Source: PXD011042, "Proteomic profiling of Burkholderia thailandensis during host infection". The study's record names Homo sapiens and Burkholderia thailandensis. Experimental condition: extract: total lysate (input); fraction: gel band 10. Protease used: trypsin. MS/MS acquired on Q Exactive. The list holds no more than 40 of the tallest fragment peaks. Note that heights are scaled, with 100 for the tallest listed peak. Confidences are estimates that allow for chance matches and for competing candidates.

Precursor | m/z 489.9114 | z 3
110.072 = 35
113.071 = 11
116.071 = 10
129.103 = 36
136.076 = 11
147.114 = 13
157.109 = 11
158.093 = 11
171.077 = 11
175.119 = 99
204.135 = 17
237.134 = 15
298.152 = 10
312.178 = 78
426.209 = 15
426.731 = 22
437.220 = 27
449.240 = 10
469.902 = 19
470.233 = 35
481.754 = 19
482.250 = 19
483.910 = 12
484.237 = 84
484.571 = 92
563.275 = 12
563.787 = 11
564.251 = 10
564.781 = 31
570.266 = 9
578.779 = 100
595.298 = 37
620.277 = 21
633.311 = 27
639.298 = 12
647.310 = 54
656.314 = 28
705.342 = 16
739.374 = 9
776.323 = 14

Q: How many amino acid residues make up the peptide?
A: Residues: 13.

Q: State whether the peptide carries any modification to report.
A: No, there is none to report.

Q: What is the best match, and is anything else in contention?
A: RGEYGGPRPGEHR
Certainty: 0.99

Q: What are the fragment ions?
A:
ion	m/z
b11++	578.779
y1	175.119
precursor-NH3+++ iso1	484.571
precursor-NH3+++	484.237
y2	312.178
b12++	647.310
y5	595.298
imm H	110.072
y12++	656.314
b8++	437.220
b6	620.277
y9++	481.754
y10++	563.275
precursor-H2O+++	483.910
y1-H2O	157.109
imm Y	136.076
y1-NH3	158.093
y5++	298.152
b11-NH3++	570.266

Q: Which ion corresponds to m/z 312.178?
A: The peak at m/z 312.178 belongs to y2, i.e. the last 2 residues (HR), charge 1+.

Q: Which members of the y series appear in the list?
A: y1, y2, y5, y9, y10 and y12.